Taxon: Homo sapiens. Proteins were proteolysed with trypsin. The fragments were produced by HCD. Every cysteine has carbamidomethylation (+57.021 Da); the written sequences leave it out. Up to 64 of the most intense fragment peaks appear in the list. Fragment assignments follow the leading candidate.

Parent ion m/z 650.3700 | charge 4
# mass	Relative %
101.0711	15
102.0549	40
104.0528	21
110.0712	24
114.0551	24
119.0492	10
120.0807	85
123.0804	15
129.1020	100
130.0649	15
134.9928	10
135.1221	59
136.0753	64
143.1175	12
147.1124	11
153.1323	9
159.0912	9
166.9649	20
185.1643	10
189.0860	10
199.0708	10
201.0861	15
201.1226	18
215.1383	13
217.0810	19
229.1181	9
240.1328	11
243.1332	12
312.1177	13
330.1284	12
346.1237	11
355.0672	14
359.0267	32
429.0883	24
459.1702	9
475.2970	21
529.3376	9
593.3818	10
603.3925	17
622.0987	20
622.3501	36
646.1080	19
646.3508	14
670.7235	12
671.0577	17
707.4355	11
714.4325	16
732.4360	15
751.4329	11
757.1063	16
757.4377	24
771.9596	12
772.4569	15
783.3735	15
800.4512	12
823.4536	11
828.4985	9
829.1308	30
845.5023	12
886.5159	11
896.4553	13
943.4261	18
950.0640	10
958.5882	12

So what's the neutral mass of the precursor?
Using (m/z − 1.00728) × 4, the mass is 2597.451 Da.

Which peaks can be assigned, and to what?
147.1124 y_1 +K; 475.2970 y_4 +ATR; 603.3925 y_5 +K; 732.4360 y_6 +E; 529.3376 y_9++ +VLL; 593.3818 y_10++ +K; 707.4355 y_12++ +EV; 771.9596 y_13++ +E; 828.4985 y_14++ +L; 950.0640 y_16++ +KD; 757.1063 y_19+++ +ELQ; 829.1308 y_21+++ +SE; 622.0987 y_21++++; 114.0551 b_1 +[+42.0106]-A; 201.0861 b_2 +S; 330.1284 b_3 +E; 459.1702 b_4 +E; 943.4261 b_8; 129.1020 y_1-H2O; 312.1177 b_3-H2O; 646.1080 precursor-NH3++++; 346.1237 SEE internal; 101.0711 immonium Q; 102.0549 immonium E; 622.3501 y_21++++ isotope; 757.4377 y_19+++ isotope; 772.4569 y_13++ isotope

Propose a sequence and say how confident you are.
[+42.0106]-ASEELQKDLEEVKVLLEKATRK
Certainty: 0.90